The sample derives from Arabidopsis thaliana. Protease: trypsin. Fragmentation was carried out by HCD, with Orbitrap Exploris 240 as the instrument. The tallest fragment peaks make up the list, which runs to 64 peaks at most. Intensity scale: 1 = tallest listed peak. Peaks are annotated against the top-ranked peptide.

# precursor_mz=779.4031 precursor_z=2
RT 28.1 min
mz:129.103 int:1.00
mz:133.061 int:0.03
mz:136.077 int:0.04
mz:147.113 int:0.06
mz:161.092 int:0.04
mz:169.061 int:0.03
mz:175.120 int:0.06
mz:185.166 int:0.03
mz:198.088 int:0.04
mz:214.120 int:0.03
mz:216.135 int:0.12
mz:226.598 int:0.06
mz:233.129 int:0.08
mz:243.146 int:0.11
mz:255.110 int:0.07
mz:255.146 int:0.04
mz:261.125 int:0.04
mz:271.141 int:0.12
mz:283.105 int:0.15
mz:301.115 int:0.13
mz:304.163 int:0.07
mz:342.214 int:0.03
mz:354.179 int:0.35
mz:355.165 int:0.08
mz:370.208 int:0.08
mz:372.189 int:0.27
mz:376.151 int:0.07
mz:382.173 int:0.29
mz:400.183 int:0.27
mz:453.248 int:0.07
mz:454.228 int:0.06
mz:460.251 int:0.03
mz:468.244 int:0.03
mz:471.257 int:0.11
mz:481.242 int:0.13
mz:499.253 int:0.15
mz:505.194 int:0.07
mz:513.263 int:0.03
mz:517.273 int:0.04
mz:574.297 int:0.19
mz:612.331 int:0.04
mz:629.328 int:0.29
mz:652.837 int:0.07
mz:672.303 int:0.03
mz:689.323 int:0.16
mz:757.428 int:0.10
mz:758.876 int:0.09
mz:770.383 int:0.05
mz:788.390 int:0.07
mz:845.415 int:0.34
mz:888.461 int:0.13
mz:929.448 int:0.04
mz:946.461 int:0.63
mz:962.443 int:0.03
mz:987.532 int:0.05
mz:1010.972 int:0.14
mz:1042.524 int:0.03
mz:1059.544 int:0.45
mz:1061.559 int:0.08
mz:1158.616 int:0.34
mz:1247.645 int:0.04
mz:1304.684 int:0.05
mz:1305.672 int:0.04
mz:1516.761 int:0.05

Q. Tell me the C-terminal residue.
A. K, lysine.

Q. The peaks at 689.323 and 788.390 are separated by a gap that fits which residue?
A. The difference is 99.067, which corresponds to valine (V), residue mass 99.068.

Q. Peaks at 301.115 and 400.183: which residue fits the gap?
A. For a gap of 99.068, the match is valine (V), with residue mass 99.068.

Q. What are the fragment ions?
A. 129.103 [y1-H2O]; 147.113 [y1]; 169.061 [b2-H2O]; 214.120 [internal GGV]; 271.141 [internal GGGV]; 283.105 [b4-H2O]; 301.115 [b4]; 372.189 [a5]; 382.173 [b5-H2O]; 400.183 [b5]; 460.251 [y5]; 471.257 [a6]; 481.242 [b6-H2O]; 499.253 [b6]; 517.273 [y6]; 574.297 [y7]; 612.331 [b7]; 672.303 [y8-NH3]; 689.323 [y8]; 788.390 [y9]; 845.415 [y10]; 946.461 [y11]; 1042.524 [y12-NH3]; 1059.544 [y12]; 1158.616 [y13]

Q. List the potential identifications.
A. Q[+0.9840]GGGVVITGVDGGGNAAK
Match probability: 0.99

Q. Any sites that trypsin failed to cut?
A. No site was missed.

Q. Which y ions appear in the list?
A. y1, y5, y6, y7, y8, y9, y10, y11, y12 and y13.

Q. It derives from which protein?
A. Rubredoxin family protein (AN1_LOCUS22495, A0A5S9Y595), residues 102 to 119 (shared; other genes: 1).